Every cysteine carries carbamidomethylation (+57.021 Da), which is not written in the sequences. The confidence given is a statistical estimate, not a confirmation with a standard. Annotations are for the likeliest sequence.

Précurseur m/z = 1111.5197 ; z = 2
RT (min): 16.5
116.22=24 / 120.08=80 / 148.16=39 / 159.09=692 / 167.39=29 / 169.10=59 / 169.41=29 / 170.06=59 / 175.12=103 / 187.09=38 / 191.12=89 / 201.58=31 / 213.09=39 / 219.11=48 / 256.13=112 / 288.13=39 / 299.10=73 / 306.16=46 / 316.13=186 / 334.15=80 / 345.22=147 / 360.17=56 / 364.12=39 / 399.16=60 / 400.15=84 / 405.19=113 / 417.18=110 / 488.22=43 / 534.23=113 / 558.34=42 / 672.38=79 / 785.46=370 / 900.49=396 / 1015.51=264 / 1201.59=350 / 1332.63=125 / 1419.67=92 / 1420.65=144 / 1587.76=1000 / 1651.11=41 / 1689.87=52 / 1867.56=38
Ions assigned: 175.12 -> y1 +R | 345.22 -> y3 +GL | 558.34 -> y5 +NV | 672.38 -> y6 +N | 785.46 -> y7 +I | 900.49 -> y8 +D | 1015.51 -> y9 +D | 1201.59 -> y10 +W | 1332.63 -> y11 +M | 1419.67 -> y12 +S | 1587.76 -> y14 +PA | 219.11 -> b2 +AF | 405.19 -> b3 +W | 534.23 -> b4 +E | 191.12 -> a2 | 169.10 -> int(PA) | 256.13 -> int(PAS) | 288.13 -> int(WE-CO) | 306.16 -> int(FW-CO) | 316.13 -> int(WE) | 334.15 -> int(FW) | 399.16 -> int(WET-H2O) | 417.18 -> int(WET) | 120.08 -> imm. F | 159.09 -> imm. W
Peptide: AFWETPASMWDDINNVGLR (99%)
Theoretical neutral mass: 2221.0262 Da; Error: -0.6 ppm; Intensity explained: 85%; Precursor neutral mass: 2221.025 Da

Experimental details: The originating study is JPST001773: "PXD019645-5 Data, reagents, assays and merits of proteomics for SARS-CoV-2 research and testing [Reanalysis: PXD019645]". The digest was prepared with trypsin. Mass spectrometer used: Orbitrap Fusion Lumos.